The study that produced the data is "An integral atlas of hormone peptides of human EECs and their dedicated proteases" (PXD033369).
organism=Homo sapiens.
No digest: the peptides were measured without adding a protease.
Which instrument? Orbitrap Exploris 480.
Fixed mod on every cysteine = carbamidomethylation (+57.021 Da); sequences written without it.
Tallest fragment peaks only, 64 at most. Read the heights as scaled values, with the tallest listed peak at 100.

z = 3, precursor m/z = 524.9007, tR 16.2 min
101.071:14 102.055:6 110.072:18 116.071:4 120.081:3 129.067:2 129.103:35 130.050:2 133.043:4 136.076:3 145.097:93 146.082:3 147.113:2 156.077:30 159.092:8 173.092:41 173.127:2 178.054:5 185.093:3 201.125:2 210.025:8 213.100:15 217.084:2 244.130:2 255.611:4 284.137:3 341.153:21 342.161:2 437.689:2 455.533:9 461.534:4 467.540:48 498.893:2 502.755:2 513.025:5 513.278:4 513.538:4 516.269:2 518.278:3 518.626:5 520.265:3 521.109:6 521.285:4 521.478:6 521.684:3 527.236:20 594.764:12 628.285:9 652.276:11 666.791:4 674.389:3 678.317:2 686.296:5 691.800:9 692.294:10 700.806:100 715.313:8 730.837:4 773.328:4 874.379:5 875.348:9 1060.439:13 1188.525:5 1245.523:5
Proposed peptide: TAPDKGQCSTWGAGH [high]
Theoretical neutral mass: 1571.6787 Da
Precursor mass error: +1.0 ppm
Explained intensity: 74%
Backbone bonds with an ion: 12 of 14
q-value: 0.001
Source protein: Mucin-6 (MUC6, Q6W4X9)
Position in protein: 38-52
Species: Homo sapiens
Ions assigned:
700.806 → y13++
145.097 → a2
467.540 → y13+++
173.092 → b2
156.077 → y1
341.153 → y4
527.236 → y5
110.072 → H immonium
213.100 → y2
101.071 → Q immonium
1060.439 → y10
594.764 → y11++
652.276 → y12++
692.294 → y13-NH3++
691.800 → y13-H2O++
875.348 → y8
628.285 → y6
159.092 → W immonium
715.313 → y7
686.296 → internal-PDKGQC
1188.525 → y11
133.043 → C(cam) immonium
284.137 → y3
244.130 → internal-DK
129.067 → internal-GA